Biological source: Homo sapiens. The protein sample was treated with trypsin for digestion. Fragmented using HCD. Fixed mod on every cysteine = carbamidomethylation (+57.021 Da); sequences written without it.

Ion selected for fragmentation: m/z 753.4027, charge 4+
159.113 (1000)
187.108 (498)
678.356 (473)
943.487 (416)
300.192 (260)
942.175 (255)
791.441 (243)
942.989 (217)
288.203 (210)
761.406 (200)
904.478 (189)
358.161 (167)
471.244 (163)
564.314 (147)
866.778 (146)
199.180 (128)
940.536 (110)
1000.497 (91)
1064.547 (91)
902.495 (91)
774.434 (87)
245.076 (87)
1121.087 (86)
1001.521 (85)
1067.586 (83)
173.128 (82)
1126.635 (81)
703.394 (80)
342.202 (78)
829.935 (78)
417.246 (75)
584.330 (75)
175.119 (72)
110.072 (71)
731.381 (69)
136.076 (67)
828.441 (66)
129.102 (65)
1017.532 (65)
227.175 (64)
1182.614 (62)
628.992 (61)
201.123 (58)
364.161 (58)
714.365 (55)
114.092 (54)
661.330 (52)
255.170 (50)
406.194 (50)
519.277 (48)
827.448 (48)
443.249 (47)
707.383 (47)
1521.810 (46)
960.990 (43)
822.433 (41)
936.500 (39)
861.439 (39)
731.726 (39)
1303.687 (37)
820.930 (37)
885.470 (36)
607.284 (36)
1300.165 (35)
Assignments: y1+ 175.12, y2+ 288.20, y3+ 417.25, y4+ 564.31, y5+ 678.36, y6+ 791.44, y8+ 1067.59, y9+ 1182.61, y12+ 1521.81, y12++ 761.41, y13++ 829.94, y15++ 942.99, y15+++ 628.99, y16++ 1000.50, y17++ 1064.55, y18++ 1121.09, y20+++ 828.44, y21+++ 866.78, y22+++ 904.48, y23+++ 942.18, b2+ 187.11, b3+ 300.19, b10+ 1126.64, y5-NH3+ 661.33, y13-H2O++ 820.93, a2+ 159.11, int(LL-CO) 199.18, int(LL) 227.18, int(DE) 245.08, int(LLD) 342.20, int(LDE) 358.16, int(PEH) 364.16, int(LLDE) 471.24, imm(H) 110.07, imm(Y) 136.08, y15++ iso1 943.49
Shortlist:
1. SVLLDEILKDPEHPNKDYLINFEIR - almost certain
Chemical formula: C137H216N34O42
Monoisotopic mass: 3009.5811 Da
Precursor error: +0.2 ppm
Explained intensity: 79%
Bonds covered: 18 of 24
Protein's organism: Homo sapiens
Residues the ladder does not order: S1-V2, E6-I7, P11-E12, P14-K16, Y18-L19